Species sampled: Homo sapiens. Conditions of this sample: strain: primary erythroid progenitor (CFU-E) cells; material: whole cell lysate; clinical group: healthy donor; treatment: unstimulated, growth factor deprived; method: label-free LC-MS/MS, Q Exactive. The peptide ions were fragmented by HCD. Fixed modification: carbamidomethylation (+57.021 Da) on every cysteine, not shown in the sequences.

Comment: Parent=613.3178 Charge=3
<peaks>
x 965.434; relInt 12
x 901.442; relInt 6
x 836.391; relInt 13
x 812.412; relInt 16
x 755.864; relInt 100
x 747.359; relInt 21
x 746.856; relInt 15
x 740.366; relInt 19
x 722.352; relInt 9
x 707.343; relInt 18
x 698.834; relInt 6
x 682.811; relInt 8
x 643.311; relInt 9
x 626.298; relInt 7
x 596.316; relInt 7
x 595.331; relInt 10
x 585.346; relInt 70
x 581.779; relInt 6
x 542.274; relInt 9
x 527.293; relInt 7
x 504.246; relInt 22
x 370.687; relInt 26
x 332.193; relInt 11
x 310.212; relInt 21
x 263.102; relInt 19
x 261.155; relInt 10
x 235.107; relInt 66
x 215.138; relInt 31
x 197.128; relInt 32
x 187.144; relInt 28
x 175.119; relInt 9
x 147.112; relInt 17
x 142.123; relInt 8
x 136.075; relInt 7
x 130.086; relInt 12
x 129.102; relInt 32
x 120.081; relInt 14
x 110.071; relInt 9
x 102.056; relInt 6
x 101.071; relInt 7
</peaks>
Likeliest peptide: ITIPSQEQEHSQKANK (confidence 90%)
Elemental formula: C77H128N24O28 | Calculated monoisotopic mass: 1836.9330 Da | Mass error: -0.8 ppm | Explained intensity: 54% | Bonds covered: 6 of 15 | From protein: Semenogelin-1 (SEMG1, P04279) | Residues: 330-345 | Protein's organism: Homo sapiens | Order not shown by the fragments: I1-T2, S5-K13
Ions assigned: 101.071 -> imm. Q; 102.056 -> imm. E; 110.071 -> imm. H; 129.102 -> y1-H2O+; 130.086 -> y1-NH3+; 147.112 -> y1+; 187.144 -> a2+; 197.128 -> b2-H2O+; 215.138 -> b2+; 261.155 -> y2+; 310.212 -> b3-H2O+; 332.193 -> y3+; 504.246 -> y13+++; 707.343 -> y12++; 746.856 -> y13-H2O++; 747.359 -> y13-NH3++; 755.864 -> y13++; 812.412 -> y14++